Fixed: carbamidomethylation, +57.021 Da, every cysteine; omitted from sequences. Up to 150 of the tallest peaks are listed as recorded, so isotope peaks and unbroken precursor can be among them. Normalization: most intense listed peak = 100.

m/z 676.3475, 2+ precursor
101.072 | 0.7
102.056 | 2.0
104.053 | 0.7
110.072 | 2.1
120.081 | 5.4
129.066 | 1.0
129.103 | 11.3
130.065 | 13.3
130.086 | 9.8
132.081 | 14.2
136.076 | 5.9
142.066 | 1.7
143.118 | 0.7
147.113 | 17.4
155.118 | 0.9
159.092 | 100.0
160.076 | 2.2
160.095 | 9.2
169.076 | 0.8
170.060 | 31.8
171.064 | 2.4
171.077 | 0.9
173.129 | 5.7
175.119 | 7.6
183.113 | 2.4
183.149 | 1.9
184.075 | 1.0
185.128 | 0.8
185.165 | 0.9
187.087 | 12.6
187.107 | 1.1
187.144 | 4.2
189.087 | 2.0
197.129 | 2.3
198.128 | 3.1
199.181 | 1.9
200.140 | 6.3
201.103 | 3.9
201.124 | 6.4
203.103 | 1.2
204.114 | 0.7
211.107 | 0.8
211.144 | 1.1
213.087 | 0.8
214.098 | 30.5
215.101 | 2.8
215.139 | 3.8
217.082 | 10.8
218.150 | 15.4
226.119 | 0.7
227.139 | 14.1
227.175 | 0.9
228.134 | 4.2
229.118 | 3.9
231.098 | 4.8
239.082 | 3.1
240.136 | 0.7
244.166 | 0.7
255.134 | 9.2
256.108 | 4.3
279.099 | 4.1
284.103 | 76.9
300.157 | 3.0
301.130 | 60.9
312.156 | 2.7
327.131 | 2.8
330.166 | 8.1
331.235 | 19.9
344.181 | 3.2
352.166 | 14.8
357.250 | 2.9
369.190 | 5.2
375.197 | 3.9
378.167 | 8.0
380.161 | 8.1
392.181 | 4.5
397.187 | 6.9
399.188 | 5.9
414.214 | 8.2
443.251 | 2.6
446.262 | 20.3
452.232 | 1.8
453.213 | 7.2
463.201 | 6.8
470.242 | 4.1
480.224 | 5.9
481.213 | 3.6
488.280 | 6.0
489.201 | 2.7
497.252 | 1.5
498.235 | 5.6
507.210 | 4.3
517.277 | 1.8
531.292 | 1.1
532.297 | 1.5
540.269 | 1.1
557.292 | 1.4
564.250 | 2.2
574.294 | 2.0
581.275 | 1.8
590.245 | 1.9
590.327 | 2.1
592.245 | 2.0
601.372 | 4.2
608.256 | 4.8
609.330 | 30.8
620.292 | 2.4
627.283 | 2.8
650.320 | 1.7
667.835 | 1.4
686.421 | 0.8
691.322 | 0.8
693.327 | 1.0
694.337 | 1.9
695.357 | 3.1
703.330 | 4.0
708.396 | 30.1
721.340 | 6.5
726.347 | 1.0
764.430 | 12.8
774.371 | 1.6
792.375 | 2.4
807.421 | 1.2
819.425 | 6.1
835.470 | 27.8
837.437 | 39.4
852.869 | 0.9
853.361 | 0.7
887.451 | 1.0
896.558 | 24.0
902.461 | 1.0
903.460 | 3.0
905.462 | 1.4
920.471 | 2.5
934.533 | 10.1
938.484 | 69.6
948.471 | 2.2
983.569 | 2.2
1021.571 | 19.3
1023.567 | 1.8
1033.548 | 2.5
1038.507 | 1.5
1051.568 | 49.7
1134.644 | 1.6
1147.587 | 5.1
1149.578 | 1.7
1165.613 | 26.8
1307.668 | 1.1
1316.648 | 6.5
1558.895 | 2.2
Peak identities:
147.113: y1
218.150: y2
331.235: y3
446.262: y4
609.330: y5
708.396: y6
837.437: y7
938.484: y8
1051.568: y9
1165.613: y10
301.130: b2
414.214: b3
129.103: y1-H2O
130.086: y1-NH3
200.140: y2-H2O
201.124: y2-NH3
819.425: y7-H2O
920.471: y8-H2O
284.103: b2-NH3
397.187: b3-NH3
497.252: b4-H2O
498.235: b4-NH3
627.283: b5-NH3
726.347: b6-NH3
667.835: p-NH3++
185.128: int LA
187.144: int LT-CO
197.129: int LT-H2O
203.103: int TE-CO
211.107: int EV-H2O
213.087: int TE-H2O
215.139: int LT
228.134: int NL
229.118: int EV
231.098: int TE
279.099: int YD
300.157: int DLA
312.156: int TEV-H2O
330.166: int TEV
344.181: int LTE
378.167: int VYD
392.181: int EVY
443.251: int LTEV
507.210: int EVYD
102.056: Imm-E
136.076: Imm-Y
159.092: Imm-W
160.095: Imm-W isotope
Possible identities:
* WNLTEVYDLAK | 0.99
Molecular formula: C63H94N14O19
Theoretical neutral mass: 1350.6820 Da
Precursor mass error: -1.1 ppm
Matched intensity: 60%
Backbone bonds with an ion: 10 of 10
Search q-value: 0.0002
From protein: 73 kDa paraflagellar rod protein (PFRC, Q26789)
Protein positions: 70-80
Species: Trypanosoma brucei
Measured neutral mass: 1350.680 Da
Order not shown by the fragments: none

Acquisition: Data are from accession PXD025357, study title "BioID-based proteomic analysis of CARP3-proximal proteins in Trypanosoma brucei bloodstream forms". The biological material was derived from Trypanosoma brucei. Recorded for this sample: material: cells; time: bloodstream form. Protein cleavage by trypsin. Acquisition instrument: Q Exactive. Charge deconvolution was applied to those fragments whose charge was readable.